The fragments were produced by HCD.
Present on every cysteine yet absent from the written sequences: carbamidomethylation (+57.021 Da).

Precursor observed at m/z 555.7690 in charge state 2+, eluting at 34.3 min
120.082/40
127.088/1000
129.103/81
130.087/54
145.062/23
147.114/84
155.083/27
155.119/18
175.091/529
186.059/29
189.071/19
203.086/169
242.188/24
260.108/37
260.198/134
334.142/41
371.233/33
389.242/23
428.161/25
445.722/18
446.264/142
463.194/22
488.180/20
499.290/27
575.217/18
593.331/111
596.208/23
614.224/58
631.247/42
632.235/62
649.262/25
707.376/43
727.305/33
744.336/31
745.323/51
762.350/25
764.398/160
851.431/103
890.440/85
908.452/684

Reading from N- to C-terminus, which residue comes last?
Lysine, K.

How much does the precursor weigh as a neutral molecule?
Evaluating 2 × (m/z − 1.00728) gives 1109.523 Da.

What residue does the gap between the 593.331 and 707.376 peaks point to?
The step is 114.045; asparagine (N) has residue mass 114.043 and matches it.

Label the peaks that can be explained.
y1 (147.114), y2 (260.198), y3 (389.242), y4 (446.264), y5 (593.331), y6 (707.376), y7 (764.398), y8 (851.431), y9 (908.452), b2 (203.086), b3 (260.108), y1-18 (129.103), y1-17 (130.087), y2-18 (242.188), y3-18 (371.233), y9-18 (890.440), y9-18(2+) (445.722), a2 (175.091), int. GS (145.062), int. MG (189.071), int. FGE (334.142), immonium F (120.082)

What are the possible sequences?
AMGSGNFGEIK
Estimated confidence: 99%
Not ruled out: -

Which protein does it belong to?
Transcription factor SOX-5 (SOX5, P35711), residues 179 to 189.